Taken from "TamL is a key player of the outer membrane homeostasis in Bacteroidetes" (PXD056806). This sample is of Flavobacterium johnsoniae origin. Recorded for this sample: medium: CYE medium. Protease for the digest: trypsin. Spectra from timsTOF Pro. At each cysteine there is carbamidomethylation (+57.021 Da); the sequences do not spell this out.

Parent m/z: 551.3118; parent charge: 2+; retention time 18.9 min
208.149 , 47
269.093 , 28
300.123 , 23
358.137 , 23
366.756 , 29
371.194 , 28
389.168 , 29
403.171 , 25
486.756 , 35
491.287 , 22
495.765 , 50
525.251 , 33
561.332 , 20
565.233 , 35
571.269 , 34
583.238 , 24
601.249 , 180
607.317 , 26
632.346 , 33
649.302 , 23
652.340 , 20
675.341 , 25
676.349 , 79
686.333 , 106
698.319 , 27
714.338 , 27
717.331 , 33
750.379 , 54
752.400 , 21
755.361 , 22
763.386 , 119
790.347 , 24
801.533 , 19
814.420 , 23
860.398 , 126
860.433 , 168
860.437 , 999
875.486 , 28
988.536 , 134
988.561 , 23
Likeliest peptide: IKPSDATELK (confidence 99%)
Formula: C48H84N12O17
Theoretical neutral mass: 1100.6077 Da
Precursor mass error: +1.2 ppm
Matched intensity: 54%
Cleavages seen: 5 of 9
Precursor neutral mass: 1100.609 Da
Order not fixed by the main ion series: A6-K10
Marked peaks:
mz,ion
561.332,y5
676.349,y6
763.386,y7
860.437,y8
988.536,y9
601.249,int. PSDATE